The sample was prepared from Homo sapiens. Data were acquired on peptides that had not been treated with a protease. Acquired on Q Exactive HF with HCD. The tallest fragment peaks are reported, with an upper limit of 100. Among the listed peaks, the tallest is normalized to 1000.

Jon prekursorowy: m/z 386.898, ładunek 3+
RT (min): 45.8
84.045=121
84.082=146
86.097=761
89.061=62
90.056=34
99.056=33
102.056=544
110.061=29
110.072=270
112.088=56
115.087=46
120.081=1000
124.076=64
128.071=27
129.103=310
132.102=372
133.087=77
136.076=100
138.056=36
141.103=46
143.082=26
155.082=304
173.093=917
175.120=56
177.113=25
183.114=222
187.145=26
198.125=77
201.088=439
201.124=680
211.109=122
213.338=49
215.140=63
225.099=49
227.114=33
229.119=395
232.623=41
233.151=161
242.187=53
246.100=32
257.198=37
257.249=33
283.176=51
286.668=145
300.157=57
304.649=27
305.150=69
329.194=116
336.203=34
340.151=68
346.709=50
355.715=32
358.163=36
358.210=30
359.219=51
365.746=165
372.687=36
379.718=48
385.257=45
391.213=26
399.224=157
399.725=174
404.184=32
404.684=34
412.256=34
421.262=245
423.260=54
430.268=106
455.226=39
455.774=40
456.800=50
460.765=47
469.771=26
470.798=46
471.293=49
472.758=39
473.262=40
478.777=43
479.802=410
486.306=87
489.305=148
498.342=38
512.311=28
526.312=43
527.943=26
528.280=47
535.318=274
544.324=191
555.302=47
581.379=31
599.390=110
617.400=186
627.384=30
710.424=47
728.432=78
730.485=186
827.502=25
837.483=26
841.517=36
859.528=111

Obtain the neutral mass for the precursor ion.
Neutral mass = 3 × (m/z − 1.00728) = 1157.672 Da.

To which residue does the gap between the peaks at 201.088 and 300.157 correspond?
The step is 99.069; valine (V) has residue mass 99.068 and matches it.

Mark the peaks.
84.045 imm(E-H2O); 84.082 imm(K-NH3); 86.097 imm(L/I); 102.056 imm(E); 132.102 y1; 173.093 a2; 201.088 b2; 201.124 int EV-CO; 211.109 int EV-H2O; 215.140 y2-H2O; 229.119 int EV; 233.151 y2; 242.187 int LK; 257.198 int KK; 300.157 b3; 340.151 int EVE-H2O; 358.163 int EVE; 358.210 int KGAT; 365.746 y7++; 385.257 int KKGA; 421.262 y8-H2O++; 430.268 y8++; 470.798 y9-H2O++; 471.293 y5-H2O; 479.802 y9++; 489.305 y5; 535.318 y10-H2O++; 544.324 y10++; 599.390 y6-H2O; 617.400 y6; 730.485 y7; 837.483 b8-H2O; 841.517 y8-H2O; 859.528 y8

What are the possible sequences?
AEVELKKGATL
Probability: 99%
Lower-ranked matches: -

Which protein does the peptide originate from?
Pyruvate kinase PKM (PKM, P14618), residues 130 to 140.